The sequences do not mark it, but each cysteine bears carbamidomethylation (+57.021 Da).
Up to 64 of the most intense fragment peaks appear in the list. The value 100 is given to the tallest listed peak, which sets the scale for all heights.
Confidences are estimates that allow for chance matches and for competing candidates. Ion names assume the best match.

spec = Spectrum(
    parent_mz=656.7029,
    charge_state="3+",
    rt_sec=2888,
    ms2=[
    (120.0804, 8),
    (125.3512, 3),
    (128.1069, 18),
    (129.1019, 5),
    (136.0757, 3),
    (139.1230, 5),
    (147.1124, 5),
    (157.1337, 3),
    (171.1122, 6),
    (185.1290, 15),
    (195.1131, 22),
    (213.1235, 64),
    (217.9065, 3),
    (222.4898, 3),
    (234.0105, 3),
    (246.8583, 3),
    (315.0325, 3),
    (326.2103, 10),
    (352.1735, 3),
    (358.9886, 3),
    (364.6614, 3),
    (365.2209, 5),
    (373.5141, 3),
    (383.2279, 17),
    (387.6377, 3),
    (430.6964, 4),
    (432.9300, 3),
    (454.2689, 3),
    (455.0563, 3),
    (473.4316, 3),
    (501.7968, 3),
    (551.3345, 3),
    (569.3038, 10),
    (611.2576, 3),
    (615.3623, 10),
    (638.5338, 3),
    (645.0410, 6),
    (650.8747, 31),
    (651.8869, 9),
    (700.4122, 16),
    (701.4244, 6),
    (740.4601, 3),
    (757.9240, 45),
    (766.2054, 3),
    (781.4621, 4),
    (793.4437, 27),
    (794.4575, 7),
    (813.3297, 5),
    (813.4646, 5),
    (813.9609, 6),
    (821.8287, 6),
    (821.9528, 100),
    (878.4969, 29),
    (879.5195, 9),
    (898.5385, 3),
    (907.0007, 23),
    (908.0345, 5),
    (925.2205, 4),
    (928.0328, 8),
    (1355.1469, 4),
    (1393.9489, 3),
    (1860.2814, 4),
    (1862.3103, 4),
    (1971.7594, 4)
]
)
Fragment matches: [(147.11, "y1 +K"), (501.80, "y10^2+"), (551.33, "y11^2+ +V"), (615.36, "y12^2+ +Q"), (650.87, "y13^2+ +A"), (700.41, "y14^2+ +V"), (757.92, "y15^2+ +D"), (793.44, "y16^2+ +A"), (821.95, "y17^2+ +G"), (878.50, "y18^2+ +L"), (907.00, "y19^2+ +G"), (213.12, "b2 +(+42.01)-LG"), (326.21, "b3 +L"), (383.23, "b4 +G"), (454.27, "b5 +A"), (569.30, "b6 +D"), (129.10, "y1-18"), (195.11, "b2-18"), (365.22, "b4-18"), (128.11, "a1"), (185.13, "a2"), (171.11, "GL internal")]
Candidate sequences:
1) (+42.01)-LGLGADVAQVTGALRSGRGK, 99%
Formula: C83H146N28O27
Calculated monoisotopic mass: 1967.0912 Da
Intensity explained: 72%
Bonds covered: 11 of 19
Protein: Matrix metalloproteinase-9 (MMP9, P14780)
Species: Homo sapiens
Observed mass: 1967.087 Da

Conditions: Biological source: Homo sapiens. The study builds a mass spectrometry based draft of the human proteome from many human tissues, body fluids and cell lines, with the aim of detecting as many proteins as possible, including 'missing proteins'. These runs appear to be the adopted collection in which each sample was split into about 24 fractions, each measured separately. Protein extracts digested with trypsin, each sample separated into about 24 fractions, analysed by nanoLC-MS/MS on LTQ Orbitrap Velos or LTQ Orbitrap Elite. Digestion protease: trypsin. Fragmentation used: HCD.